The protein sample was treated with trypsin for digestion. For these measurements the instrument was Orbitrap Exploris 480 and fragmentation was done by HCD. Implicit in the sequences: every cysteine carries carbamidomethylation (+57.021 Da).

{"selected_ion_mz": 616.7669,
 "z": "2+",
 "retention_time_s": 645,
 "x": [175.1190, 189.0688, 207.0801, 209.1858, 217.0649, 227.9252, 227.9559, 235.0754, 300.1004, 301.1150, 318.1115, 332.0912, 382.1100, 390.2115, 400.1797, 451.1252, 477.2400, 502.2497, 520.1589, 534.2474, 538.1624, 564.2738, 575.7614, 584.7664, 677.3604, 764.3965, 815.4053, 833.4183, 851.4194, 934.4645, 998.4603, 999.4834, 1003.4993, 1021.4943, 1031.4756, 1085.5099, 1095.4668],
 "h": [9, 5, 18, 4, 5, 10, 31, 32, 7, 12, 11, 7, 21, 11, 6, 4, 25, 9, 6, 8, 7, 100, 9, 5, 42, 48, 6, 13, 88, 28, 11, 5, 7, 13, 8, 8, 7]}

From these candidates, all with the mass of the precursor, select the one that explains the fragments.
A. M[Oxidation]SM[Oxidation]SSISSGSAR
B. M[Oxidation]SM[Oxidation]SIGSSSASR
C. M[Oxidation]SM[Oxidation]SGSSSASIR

M[Oxidation]SM[Oxidation]SSISSGSAR, candidate A.

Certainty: very strong, 99%
Matched peaks:
mz,ion
564.2738,y6
851.4194,y9
764.3965,y8
677.3604,y7
235.0754,b2
934.4645,y10-CH4SO
477.2400,y5
382.1100,b3
207.0801,a2
1021.4943,y11-CH4SO
833.4183,y9-H2O
998.4603,y10
318.1115,b3-CH4SO
390.2115,y4
175.1190,y1
1085.5099,y11
534.2474,y11-H2O 2+
538.1624,b5-H2O
584.7664,parent-CH4SO 2+
217.0649,b2-H2O
451.1252,b4-H2O